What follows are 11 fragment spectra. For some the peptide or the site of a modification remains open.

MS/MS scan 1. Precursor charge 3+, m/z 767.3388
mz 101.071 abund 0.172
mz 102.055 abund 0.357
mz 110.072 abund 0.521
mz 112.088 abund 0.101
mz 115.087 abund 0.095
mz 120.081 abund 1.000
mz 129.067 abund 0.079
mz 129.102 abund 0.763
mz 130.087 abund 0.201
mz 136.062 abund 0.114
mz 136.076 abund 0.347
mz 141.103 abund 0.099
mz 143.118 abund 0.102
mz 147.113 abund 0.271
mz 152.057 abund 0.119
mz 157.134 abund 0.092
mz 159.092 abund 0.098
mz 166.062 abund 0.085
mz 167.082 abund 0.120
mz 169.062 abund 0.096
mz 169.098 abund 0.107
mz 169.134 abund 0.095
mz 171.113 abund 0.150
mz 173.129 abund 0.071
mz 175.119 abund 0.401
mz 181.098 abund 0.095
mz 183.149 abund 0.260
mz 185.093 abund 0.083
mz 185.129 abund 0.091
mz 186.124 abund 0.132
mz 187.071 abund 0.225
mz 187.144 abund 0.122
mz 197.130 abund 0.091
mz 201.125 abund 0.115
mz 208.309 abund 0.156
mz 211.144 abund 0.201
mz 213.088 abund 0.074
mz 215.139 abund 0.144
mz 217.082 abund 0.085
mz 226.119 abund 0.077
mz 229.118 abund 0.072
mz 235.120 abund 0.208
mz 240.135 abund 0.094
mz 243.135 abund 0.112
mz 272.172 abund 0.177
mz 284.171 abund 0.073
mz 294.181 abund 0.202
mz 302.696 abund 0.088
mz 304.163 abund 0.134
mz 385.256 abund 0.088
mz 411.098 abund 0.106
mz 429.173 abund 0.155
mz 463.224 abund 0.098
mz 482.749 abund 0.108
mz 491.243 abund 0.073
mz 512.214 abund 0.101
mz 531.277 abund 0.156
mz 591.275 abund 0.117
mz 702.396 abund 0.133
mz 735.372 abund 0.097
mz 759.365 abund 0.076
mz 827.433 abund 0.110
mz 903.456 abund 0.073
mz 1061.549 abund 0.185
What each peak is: no ion series assigned
Putative peptide: unknown

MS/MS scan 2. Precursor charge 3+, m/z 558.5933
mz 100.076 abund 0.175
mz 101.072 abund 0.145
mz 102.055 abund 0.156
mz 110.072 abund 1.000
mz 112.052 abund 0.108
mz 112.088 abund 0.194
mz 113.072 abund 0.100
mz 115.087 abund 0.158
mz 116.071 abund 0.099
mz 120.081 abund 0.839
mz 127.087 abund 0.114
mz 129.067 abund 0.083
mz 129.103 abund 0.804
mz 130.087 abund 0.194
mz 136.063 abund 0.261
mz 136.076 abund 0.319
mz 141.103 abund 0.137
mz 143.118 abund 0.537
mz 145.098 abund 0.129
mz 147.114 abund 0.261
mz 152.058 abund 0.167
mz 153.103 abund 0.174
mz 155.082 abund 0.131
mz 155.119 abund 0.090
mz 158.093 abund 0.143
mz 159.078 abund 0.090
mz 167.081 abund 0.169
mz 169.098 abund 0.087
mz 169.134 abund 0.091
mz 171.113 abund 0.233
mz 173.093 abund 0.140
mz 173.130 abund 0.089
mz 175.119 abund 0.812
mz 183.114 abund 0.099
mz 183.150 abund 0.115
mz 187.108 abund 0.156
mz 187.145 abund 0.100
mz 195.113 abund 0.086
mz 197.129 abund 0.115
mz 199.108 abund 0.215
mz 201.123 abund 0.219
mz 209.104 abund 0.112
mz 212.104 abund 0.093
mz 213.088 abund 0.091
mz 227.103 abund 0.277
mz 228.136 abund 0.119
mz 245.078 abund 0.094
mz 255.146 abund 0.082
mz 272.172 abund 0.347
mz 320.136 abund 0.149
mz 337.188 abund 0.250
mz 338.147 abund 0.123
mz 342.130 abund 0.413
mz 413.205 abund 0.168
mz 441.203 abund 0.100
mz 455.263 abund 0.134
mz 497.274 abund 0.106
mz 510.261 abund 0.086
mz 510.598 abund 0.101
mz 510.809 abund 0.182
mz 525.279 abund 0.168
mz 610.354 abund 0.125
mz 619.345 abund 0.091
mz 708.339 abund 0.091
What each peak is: 102.055 -> imm(E) | 120.081 -> imm(F) | 129.103 -> y1-H2O+ | 130.087 -> y1-NH3+ | 147.114 -> y1+ | 497.274 -> b5-H3PO4+ | 610.354 -> b6-H3PO4+ | 708.339 -> b6+
Putative peptide: KIS(+79.97)ADLIDFDEAEK
Confidence: tentative
Runners-up: none

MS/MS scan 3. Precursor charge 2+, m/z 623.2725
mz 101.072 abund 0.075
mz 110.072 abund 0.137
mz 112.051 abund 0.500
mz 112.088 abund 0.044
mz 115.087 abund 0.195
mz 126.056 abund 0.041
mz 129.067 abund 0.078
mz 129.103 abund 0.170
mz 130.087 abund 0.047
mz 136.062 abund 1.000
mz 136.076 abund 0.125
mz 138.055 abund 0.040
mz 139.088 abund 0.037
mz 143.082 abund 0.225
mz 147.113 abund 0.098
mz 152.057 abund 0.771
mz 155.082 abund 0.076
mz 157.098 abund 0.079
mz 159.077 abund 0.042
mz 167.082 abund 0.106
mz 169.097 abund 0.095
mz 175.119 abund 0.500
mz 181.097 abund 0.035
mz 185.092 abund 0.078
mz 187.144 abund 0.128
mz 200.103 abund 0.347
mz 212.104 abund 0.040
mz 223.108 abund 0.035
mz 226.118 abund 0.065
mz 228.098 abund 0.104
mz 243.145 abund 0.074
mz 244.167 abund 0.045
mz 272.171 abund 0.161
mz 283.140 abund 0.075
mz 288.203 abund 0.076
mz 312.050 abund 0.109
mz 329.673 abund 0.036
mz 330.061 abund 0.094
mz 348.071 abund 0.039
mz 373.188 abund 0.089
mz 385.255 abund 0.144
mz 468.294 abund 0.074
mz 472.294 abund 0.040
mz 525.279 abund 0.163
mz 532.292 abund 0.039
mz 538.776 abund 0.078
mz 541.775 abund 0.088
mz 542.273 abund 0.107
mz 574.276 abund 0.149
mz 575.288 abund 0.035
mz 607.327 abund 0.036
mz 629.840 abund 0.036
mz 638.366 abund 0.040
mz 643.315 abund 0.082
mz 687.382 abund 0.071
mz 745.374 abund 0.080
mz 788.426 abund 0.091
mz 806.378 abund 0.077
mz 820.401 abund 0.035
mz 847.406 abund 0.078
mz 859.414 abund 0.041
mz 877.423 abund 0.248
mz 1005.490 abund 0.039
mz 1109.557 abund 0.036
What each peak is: 101.072 -> imm(Q) | 112.088 -> imm(R-NH3) | 159.077 -> b2+ | 175.119 -> y1+ | 228.098 -> b3-H3PO4+ | 288.203 -> y2+ | 385.255 -> y3+ | 687.382 -> y6+ | 788.426 -> y7+
Putative peptide: TGS(+79.97)MTSSQPLR isolated at M+1
Confidence: fair
Runners-up: none

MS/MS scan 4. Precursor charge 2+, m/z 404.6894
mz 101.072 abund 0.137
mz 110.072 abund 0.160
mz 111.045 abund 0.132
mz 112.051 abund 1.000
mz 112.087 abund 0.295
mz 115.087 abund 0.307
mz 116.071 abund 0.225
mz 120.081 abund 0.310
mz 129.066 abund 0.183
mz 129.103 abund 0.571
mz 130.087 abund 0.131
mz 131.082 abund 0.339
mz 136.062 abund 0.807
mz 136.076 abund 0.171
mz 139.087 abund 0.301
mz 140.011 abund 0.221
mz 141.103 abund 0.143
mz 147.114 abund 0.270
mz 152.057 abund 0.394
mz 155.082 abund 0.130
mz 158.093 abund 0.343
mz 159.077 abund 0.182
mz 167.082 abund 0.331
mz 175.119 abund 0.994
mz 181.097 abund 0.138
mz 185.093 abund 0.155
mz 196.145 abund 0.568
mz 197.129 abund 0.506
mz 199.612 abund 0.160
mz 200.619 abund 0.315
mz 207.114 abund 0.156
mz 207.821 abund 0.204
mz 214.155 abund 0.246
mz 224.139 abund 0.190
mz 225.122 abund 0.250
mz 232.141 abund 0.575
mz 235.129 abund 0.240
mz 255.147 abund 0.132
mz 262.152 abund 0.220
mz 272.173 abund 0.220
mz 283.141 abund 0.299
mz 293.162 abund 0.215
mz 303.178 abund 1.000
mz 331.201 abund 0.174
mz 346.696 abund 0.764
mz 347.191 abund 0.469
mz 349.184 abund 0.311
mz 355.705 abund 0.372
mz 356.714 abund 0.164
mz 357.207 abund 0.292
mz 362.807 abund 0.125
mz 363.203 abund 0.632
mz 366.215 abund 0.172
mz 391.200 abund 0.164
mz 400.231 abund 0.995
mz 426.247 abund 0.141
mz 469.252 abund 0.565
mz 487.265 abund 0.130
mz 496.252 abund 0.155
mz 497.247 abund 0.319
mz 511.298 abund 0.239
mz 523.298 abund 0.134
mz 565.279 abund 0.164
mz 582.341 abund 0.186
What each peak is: 101.072 -> a1+ | 112.087 -> imm(R-NH3) | 158.093 -> y1-NH3+ | 175.119 -> y1+ | 200.619 -> y4++ | 214.155 -> a2+ | 224.139 -> b2-H2O+ | 225.122 -> b2-NH3+ | 232.141 -> y2+ | 235.129 -> y5-H3PO4++ | 303.178 -> y3+ | 355.705 -> p-H3PO4++ | 400.231 -> y4+ | 469.252 -> y5-H3PO4+ | 582.341 -> y6-H3PO4+
Putative peptide: QLS(+79.97)PAGR
Confidence: firm
Runners-up: none
Monoisotopic mass: 807.3640 Da
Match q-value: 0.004
Organism: Neurospora crassa

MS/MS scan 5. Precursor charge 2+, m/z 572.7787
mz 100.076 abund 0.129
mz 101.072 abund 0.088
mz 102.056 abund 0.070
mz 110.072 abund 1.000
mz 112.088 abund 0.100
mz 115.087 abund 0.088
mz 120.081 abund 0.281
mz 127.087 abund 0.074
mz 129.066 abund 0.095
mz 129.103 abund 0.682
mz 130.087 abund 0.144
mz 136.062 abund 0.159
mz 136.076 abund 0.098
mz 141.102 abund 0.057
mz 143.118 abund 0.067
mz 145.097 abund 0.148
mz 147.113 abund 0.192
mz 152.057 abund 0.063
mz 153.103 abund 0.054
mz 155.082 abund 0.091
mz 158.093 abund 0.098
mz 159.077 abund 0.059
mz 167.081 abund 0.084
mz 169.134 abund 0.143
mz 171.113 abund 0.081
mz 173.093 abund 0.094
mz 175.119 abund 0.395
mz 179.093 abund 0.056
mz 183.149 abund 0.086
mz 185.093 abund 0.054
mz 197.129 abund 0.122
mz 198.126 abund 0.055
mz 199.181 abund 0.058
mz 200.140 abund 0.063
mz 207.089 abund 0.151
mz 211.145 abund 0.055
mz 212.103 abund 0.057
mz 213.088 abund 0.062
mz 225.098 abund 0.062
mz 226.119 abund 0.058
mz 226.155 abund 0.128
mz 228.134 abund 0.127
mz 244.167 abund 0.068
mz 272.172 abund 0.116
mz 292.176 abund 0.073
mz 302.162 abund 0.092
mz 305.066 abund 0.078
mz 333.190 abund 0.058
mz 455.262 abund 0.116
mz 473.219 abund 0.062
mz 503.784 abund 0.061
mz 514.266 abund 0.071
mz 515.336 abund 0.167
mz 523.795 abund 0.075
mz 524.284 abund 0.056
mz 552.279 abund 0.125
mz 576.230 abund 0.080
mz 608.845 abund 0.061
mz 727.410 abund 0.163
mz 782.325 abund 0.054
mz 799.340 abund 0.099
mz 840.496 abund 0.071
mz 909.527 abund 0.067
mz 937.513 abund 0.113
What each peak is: 101.072 -> imm(Q) | 110.072 -> imm(H) | 112.088 -> imm(R-NH3) | 158.093 -> y1-NH3+ | 175.119 -> y1+ | 207.089 -> b2-H3PO4+ | 305.066 -> b2+ | 455.262 -> y8-H3PO4++ | 515.336 -> y4+ | 523.795 -> p-H3PO4++ | 727.410 -> y6+ | 840.496 -> y7+ | 909.527 -> y8-H3PO4+
Putative peptide: HS(+79.97)LPDVQLR
Confidence: good
Runners-up: none
Monoisotopic mass: 1143.5438 Da
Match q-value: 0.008
Organism: Neurospora crassa

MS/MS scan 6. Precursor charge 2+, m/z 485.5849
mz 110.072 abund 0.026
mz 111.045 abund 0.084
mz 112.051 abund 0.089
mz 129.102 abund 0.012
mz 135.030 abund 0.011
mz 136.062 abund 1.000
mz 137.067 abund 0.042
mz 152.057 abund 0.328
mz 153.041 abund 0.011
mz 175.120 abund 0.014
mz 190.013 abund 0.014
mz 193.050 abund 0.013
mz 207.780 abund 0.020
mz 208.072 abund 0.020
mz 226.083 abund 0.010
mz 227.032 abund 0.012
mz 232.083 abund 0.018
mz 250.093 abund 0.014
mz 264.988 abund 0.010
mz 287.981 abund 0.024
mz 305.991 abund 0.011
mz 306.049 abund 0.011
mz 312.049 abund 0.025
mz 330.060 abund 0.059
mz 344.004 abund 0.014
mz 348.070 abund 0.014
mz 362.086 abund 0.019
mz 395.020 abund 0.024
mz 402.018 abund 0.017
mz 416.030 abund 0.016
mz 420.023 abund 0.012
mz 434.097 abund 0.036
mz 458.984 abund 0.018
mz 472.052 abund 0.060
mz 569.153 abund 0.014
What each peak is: no ion series assigned
Putative peptide: no reliable match

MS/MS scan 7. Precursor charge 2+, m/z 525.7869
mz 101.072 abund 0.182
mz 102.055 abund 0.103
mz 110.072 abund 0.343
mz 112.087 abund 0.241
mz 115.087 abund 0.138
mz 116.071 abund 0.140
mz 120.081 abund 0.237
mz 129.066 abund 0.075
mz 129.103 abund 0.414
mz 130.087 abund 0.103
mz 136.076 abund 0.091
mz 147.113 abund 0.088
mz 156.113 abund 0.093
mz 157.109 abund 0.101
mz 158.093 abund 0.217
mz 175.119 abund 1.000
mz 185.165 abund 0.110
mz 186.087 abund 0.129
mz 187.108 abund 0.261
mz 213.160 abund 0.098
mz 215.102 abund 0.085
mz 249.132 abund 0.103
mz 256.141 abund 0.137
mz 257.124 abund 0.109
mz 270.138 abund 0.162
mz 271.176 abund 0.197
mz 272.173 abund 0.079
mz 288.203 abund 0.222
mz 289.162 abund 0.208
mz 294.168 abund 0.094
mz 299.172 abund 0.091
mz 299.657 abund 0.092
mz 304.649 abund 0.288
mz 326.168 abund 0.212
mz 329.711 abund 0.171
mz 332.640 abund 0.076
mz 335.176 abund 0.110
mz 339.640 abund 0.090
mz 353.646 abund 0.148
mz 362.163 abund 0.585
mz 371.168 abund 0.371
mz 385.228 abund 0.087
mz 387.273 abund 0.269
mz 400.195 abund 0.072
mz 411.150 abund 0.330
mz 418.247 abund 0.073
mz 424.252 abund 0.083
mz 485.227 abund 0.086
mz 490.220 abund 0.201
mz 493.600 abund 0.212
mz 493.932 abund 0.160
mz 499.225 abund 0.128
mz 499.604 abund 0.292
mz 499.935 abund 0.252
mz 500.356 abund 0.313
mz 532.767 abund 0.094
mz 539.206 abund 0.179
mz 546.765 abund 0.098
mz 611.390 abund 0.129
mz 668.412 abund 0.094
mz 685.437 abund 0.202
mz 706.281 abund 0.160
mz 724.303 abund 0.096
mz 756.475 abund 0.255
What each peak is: 112.087 -> imm(R-NH3) | 157.109 -> y1-H2O+ | 158.093 -> a2+ | 175.119 -> y1+ | 186.087 -> b2+ | 271.176 -> a3+ | 288.203 -> y2+ | 299.172 -> b3+ | 500.356 -> y4+
Putative peptide: NAIAT(+79.97)VLLR
Confidence: tentative
Runners-up: none

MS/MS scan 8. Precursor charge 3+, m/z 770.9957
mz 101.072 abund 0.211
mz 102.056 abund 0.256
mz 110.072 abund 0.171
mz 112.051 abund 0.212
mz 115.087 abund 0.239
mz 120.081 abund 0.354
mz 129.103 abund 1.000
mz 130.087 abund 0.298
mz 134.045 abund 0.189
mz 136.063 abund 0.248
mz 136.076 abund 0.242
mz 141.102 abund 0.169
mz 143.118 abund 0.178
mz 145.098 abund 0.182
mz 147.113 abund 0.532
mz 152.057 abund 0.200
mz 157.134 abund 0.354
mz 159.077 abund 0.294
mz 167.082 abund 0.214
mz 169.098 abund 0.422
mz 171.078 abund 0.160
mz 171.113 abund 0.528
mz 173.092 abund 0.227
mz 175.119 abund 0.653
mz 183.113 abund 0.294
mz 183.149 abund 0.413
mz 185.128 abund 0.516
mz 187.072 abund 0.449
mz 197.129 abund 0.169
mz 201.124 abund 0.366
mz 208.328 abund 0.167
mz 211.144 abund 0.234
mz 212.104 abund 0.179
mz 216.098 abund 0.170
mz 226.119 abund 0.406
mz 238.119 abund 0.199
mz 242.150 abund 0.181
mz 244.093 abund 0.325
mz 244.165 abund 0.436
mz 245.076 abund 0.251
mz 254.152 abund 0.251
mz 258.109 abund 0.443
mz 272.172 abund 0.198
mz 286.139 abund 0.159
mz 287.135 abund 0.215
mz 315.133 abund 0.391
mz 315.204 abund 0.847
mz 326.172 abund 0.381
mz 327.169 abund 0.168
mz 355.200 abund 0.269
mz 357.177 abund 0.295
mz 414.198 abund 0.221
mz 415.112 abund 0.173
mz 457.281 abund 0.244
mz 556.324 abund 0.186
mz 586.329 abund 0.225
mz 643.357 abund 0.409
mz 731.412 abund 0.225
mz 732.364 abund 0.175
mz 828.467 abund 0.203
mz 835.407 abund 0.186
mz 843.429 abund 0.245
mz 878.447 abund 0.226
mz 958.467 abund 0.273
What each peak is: no ion series assigned
Putative peptide: none found

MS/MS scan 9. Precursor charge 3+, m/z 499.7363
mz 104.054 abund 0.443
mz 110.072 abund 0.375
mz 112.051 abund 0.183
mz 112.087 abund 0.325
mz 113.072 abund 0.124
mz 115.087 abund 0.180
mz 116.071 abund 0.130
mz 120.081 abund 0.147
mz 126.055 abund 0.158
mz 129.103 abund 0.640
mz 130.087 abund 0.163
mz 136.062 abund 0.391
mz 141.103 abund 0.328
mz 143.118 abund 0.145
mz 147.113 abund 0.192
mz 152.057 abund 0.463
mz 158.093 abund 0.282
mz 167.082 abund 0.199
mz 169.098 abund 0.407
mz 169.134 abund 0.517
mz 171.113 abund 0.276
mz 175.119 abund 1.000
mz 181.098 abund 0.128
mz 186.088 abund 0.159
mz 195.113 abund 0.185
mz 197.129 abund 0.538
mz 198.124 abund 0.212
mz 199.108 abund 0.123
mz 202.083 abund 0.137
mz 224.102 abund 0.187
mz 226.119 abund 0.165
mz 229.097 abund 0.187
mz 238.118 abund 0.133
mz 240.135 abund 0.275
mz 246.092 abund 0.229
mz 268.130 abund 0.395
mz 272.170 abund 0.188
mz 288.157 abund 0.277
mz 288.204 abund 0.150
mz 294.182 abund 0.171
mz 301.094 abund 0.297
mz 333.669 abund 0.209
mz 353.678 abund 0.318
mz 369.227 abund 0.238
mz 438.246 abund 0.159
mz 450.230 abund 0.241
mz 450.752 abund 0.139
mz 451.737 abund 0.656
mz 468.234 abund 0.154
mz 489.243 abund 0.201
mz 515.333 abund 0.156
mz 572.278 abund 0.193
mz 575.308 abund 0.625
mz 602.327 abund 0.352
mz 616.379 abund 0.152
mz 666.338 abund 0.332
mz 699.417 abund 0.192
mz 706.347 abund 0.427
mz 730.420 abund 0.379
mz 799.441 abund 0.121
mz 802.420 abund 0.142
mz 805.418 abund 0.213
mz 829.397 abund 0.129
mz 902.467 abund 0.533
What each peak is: no ion series assigned
Putative peptide: no peptide assigned

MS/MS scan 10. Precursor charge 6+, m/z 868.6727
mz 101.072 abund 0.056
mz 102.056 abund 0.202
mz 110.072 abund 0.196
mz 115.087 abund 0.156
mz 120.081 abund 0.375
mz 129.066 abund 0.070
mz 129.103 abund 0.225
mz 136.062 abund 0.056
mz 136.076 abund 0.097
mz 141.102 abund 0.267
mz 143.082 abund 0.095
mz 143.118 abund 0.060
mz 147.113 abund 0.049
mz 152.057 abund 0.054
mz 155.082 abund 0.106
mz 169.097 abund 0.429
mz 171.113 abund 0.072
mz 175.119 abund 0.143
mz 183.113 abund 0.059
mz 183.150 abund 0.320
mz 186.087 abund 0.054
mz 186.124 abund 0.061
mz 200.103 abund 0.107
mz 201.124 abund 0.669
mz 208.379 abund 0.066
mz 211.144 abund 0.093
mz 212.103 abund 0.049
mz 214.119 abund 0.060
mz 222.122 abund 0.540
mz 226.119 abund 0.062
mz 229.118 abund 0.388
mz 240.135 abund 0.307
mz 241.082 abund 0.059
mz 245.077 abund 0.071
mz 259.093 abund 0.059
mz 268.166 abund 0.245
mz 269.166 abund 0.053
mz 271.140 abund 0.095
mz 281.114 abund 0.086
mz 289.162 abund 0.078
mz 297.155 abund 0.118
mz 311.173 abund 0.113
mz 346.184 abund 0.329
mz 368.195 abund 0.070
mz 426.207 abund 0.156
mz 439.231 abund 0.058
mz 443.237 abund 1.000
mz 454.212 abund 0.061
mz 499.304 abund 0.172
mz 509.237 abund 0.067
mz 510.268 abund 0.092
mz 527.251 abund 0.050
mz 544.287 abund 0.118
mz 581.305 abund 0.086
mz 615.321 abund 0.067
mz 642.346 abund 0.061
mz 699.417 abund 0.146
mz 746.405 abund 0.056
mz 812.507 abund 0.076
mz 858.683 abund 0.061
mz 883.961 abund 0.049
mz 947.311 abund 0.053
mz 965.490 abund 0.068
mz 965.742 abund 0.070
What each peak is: no ion series assigned
Putative peptide: unidentified

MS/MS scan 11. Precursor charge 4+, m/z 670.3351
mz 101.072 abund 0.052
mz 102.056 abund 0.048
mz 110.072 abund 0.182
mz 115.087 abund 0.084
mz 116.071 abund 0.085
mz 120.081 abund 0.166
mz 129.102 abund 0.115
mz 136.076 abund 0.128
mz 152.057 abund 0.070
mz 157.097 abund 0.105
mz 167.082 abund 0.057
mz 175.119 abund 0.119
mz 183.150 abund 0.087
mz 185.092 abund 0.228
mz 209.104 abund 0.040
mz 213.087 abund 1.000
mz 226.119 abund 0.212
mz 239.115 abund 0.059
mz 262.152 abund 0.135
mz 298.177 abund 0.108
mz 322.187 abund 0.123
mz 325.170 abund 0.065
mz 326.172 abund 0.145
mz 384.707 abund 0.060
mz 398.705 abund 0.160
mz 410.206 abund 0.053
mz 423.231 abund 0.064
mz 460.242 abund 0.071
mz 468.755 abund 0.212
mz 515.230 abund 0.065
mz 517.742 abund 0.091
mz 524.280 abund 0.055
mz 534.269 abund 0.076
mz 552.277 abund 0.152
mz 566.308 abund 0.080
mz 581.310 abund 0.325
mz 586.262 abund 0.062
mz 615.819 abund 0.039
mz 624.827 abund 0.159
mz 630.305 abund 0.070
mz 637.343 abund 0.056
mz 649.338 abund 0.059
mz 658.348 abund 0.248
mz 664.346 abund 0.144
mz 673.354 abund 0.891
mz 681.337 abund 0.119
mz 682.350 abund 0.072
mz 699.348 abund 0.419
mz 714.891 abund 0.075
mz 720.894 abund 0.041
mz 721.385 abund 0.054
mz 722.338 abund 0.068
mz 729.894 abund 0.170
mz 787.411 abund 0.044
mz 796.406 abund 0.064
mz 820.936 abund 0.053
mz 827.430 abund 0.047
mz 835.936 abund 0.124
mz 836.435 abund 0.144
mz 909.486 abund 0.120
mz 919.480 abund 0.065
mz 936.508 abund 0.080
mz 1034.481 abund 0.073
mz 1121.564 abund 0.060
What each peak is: no ion series assigned
Putative peptide: no confident match

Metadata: The sample under study is from Neurospora crassa. Proteolytic enzyme: trypsin. Instrument of acquisition: Q Exactive.